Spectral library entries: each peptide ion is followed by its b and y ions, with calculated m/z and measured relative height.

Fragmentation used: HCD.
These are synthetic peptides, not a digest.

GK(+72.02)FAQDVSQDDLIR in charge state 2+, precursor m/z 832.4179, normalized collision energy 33
```text
mz:175.119; relInt:24; assignment:y1
mz:258.145; relInt:100; assignment:b2
mz:288.203; relInt:8; assignment:y2
mz:401.287; relInt:25; assignment:y3
mz:405.213; relInt:43; assignment:b3
mz:476.250; relInt:10; assignment:b4
mz:516.314; relInt:28; assignment:y4
mz:631.341; relInt:13; assignment:y5
mz:759.400; relInt:11; assignment:y6
mz:846.432; relInt:72; assignment:y7
mz:945.500; relInt:45; assignment:y8
mz:1060.527; relInt:72; assignment:y9
mz:1188.585; relInt:45; assignment:y10
mz:1259.623; relInt:64; assignment:y11
mz:1406.691; relInt:49; assignment:y12
```

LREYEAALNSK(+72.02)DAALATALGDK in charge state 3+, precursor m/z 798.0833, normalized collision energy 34
```text
mz:147.113; relInt:48; assignment:y1
mz:262.140; relInt:13; assignment:y2
mz:319.161; relInt:67; assignment:y3
mz:432.245; relInt:58; assignment:y4
mz:503.282; relInt:36; assignment:y5
mz:604.330; relInt:47; assignment:y6
mz:675.367; relInt:73; assignment:y7
mz:691.341; relInt:28; assignment:b5
mz:762.378; relInt:30; assignment:b6
mz:788.451; relInt:48; assignment:y8
mz:833.415; relInt:100; assignment:b7
mz:859.488; relInt:37; assignment:y9
mz:930.525; relInt:29; assignment:y10
mz:946.499; relInt:53; assignment:b8
mz:1045.552; relInt:54; assignment:y11
mz:1060.542; relInt:35; assignment:b9
mz:1147.574; relInt:68; assignment:b10
mz:1245.668; relInt:13; assignment:y12
mz:1332.701; relInt:15; assignment:y13
```

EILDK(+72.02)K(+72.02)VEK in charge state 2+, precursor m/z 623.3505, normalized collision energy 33
```text
mz:147.113; relInt:23; assignment:y1
mz:243.134; relInt:32; assignment:b2
mz:276.155; relInt:19; assignment:y2
mz:375.224; relInt:21; assignment:y3
mz:388.232; relInt:5; assignment:y5(2+)
mz:445.745; relInt:5; assignment:y6(2+)
mz:502.287; relInt:11; assignment:y7(2+)
mz:575.340; relInt:37; assignment:y4
mz:775.456; relInt:49; assignment:y5
mz:871.477; relInt:1; assignment:b6
mz:890.483; relInt:100; assignment:y6
mz:1003.567; relInt:92; assignment:y7
mz:1116.651; relInt:1; assignment:y8
```

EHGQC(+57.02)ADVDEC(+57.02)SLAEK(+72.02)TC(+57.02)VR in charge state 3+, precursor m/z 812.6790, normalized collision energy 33
```text
mz:175.119; relInt:100; assignment:y1
mz:267.109; relInt:12; assignment:b2
mz:274.187; relInt:12; assignment:y2
mz:452.189; relInt:11; assignment:b4
```

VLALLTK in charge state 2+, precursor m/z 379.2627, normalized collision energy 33
```text
mz:147.113; relInt:32; assignment:y1
mz:213.160; relInt:33; assignment:b2
mz:248.160; relInt:100; assignment:y2
mz:284.197; relInt:6; assignment:b3
mz:361.245; relInt:51; assignment:y3
mz:474.329; relInt:25; assignment:y4
mz:545.366; relInt:72; assignment:y5
mz:658.450; relInt:34; assignment:y6
```

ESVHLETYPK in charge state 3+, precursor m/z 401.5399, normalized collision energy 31
```text
mz:147.113; relInt:45; assignment:y1
mz:217.082; relInt:10; assignment:b2
mz:244.166; relInt:100; assignment:y2
mz:316.150; relInt:81; assignment:b3
mz:348.172; relInt:3; assignment:b6(2+)
mz:407.229; relInt:6; assignment:y3
mz:444.235; relInt:32; assignment:y7(2+)
mz:493.769; relInt:6; assignment:y8(2+)
mz:508.277; relInt:31; assignment:y4
mz:537.285; relInt:7; assignment:y9(2+)
mz:566.293; relInt:1; assignment:b5
mz:637.319; relInt:5; assignment:y5
mz:750.403; relInt:18; assignment:y6
mz:796.384; relInt:5; assignment:b7
mz:887.462; relInt:1; assignment:y7
```

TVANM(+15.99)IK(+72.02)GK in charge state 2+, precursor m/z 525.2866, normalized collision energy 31
```text
mz:147.113; relInt:12; assignment:y1
mz:201.123; relInt:100; assignment:b2
mz:204.134; relInt:22; assignment:y2
mz:332.689; relInt:2; assignment:y5(2+)
mz:389.710; relInt:5; assignment:y6(2+)
mz:404.250; relInt:30; assignment:y3
mz:425.229; relInt:7; assignment:y7(2+)
mz:474.763; relInt:4; assignment:y8(2+)
mz:517.334; relInt:14; assignment:y4
mz:533.239; relInt:1; assignment:b5
mz:646.323; relInt:5; assignment:b6
mz:664.370; relInt:11; assignment:y5
mz:778.413; relInt:23; assignment:y6
mz:849.450; relInt:95; assignment:y7
mz:948.518; relInt:1; assignment:y8
```

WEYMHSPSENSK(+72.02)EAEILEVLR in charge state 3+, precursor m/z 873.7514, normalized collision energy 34
```text
mz:175.119; relInt:35; assignment:y1
mz:288.203; relInt:10; assignment:y2
mz:315.203; relInt:2; assignment:y5(2+)
mz:316.129; relInt:18; assignment:b2
mz:387.271; relInt:21; assignment:y3
mz:479.193; relInt:9; assignment:b3
mz:516.314; relInt:29; assignment:y4
mz:629.398; relInt:68; assignment:y5
mz:631.251; relInt:3; assignment:b10(2+)
mz:742.482; relInt:60; assignment:y6
mz:747.292; relInt:11; assignment:b5
mz:774.825; relInt:2; assignment:b12(2+)
mz:834.324; relInt:29; assignment:b6
mz:839.346; relInt:2; assignment:b13(2+)
mz:871.525; relInt:53; assignment:y7
mz:931.377; relInt:3; assignment:b7
mz:942.562; relInt:100; assignment:y8
mz:1018.409; relInt:4; assignment:b8
mz:1071.604; relInt:89; assignment:y9
mz:1147.451; relInt:11; assignment:b9
mz:1261.494; relInt:10; assignment:b10
mz:1271.721; relInt:17; assignment:y10
mz:1348.526; relInt:27; assignment:b11
mz:1358.753; relInt:8; assignment:y11
mz:1472.796; relInt:4; assignment:y12
mz:1548.642; relInt:2; assignment:b12
mz:1785.923; relInt:4; assignment:y15
```